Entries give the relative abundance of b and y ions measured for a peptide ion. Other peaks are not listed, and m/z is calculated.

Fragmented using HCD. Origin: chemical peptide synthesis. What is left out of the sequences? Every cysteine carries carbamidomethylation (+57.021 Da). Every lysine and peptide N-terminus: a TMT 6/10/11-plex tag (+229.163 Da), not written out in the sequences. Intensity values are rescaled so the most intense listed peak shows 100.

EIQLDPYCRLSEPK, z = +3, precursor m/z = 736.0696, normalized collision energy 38
<pre>
(237.168 1) <y2^2>
(359.213 26) <b1>
(376.276 5) <y1>
(472.297 12) <b2>
(473.328 32) <y2>
(479.798 1) <y6^2>
(559.813 2) <y7^2>
(600.355 14) <b3>
(602.371 3) <y3>
(689.403 9) <y4>
(689.871 100) <y9^2>
(702.861 1) <b9^2>
(713.440 5) <b4>
(802.487 4) <y5>
(828.466 44) <b5>
(867.440 1) <b12^2>
(867.956 3) <y12^2>
(924.498 2) <y13^2>
</pre>

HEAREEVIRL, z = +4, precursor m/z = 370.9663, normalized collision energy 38
<pre>
(132.102 4) <y1>
(184.118 50) <b1^2>
(241.808 6) <b4^3>
(248.639 13) <b2^2>
(284.158 6) <b3^2>
(284.822 5) <b5^3>
(288.203 100) <y2>
(327.837 8) <b6^3>
(329.198 6) <y8^3>
(362.209 19) <b4^2>
(367.229 71) <b1>
(401.287 58) <y3>
(426.730 14) <b5^2>
(491.251 49) <b6^2>
(493.293 24) <y8^2>
(496.272 19) <b2>
(500.355 18) <y4>
(540.785 6) <b7^2>
(557.814 18) <y9^2>
(567.309 8) <b3>
(629.398 8) <y5>
(758.441 9) <y6>
</pre>

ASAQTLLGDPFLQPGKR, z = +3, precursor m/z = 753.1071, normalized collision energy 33
<pre>
(175.119 2) <y1>
(301.207 4) <b1>
(343.729 3) <y4^2>
(388.239 3) <b2>
(407.758 1) <y5^2>
(459.276 3) <b3>
(464.301 2) <y6^2>
(586.361 100) <y8^2>
(672.385 2) <y10^2>
(686.451 8) <y4>
(688.383 7) <b5>
(728.927 2) <y11^2>
(785.469 1) <y12^2>
(801.467 7) <b6>
(814.510 2) <y5>
(835.993 2) <y13^2>
(914.551 4) <b7>
(927.594 1) <y6>
(971.572 2) <b8>
(979.057 2) <y16^2>
(1086.599 25) <b9>
(1171.715 6) <y8>
(1343.763 2) <y10>
</pre>

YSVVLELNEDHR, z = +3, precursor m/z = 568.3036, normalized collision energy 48
<pre>
(156.593 1) <y2^2>
(175.119 56) <y1>
(312.178 100) <y2>
(393.234 36) <b1>
(427.205 5) <y3>
(480.266 95) <b2>
(556.247 3) <y4>
(579.334 89) <b3>
(670.290 10) <y5>
(678.402 55) <b4>
(783.374 4) <y6>
(791.486 9) <b5>
(912.417 3) <y7>
(920.529 3) <b6>
(1025.501 1) <y8>
</pre>